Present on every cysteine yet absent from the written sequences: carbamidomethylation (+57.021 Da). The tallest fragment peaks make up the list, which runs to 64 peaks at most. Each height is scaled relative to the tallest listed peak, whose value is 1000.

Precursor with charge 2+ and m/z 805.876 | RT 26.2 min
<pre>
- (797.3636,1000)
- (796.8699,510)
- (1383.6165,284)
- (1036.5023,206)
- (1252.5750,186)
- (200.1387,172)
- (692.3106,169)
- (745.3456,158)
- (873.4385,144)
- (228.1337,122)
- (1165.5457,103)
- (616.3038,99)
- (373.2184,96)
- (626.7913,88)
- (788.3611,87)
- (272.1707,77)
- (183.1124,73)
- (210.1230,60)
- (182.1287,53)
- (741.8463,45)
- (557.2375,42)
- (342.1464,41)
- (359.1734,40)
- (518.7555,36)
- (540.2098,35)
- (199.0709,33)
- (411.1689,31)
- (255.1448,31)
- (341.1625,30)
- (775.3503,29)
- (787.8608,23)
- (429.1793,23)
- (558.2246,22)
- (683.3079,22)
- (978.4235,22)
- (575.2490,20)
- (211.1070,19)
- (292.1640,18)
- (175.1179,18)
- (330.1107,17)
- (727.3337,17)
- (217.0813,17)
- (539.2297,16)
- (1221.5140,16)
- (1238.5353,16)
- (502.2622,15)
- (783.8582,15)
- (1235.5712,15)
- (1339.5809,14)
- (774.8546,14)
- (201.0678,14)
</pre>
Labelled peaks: precursor-NH3^2 (797.3636), precursor-H2O^2 (796.8699), y11 (1383.6165), y8 (1036.5023), y10 (1252.5750), a2 (200.1387), y11^2 (692.3106), y6 (745.3456), y7 (873.4385), b2 (228.1337), y9 (1165.5457), y5 (616.3038), y3 (373.2184), y10^2 (626.7913), y2 (272.1707), b2-H2O (210.1230), y12^2 (741.8463), b5-H2O (557.2375), b3-NH3 (342.1464), b3 (359.1734), y8^2 (518.7555), internal-SE-H2O (199.0709), y2-NH3 (255.1448), b3-H2O (341.1625), b4-NH3 (429.1793), b5-NH3 (558.2246), y11-H2O^2 (683.3079), b8-NH3 (978.4235), b5 (575.2490), b2-NH3 (211.1070), internal-YK (292.1640), y1 (175.1179), y6-H2O (727.3337), internal-SE (217.0813), b10-NH3 (1221.5140), b10 (1238.5353), y4 (502.2622), b11 (1339.5809)
Candidates, best first:
1) QVMSEYKENETPR 0.99
Elemental formula: C67H107N19O25S; Calculated monoisotopic mass: 1609.7406 Da; Matched intensity: 91%; Cleavages seen: 12 of 12; Taxon: Homo sapiens; Stretches of unproven order: none

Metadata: In terms of species, the sample is from Homo sapiens. Fragmented using HCD.